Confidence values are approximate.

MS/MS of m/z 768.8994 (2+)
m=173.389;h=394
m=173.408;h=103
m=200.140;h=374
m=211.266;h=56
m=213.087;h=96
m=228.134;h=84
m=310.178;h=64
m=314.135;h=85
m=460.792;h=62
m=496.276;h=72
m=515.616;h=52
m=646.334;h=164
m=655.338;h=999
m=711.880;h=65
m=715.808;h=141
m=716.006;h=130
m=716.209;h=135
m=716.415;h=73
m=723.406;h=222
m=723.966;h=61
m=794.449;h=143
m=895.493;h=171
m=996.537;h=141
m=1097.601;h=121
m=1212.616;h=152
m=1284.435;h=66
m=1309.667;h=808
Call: no reliable match
Observed mass: 1535.784 Da

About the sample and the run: Sample: Ferrimicrobium acidiphilum DSM 19497. Experimental condition: run type: fraction series; strain: DSM 19497; material: cells; fraction: basic reverse phase fraction 07. Protease for the digest: trypsin. The peptide ions were fragmented by HCD; the mass spectrometer was Orbitrap Fusion.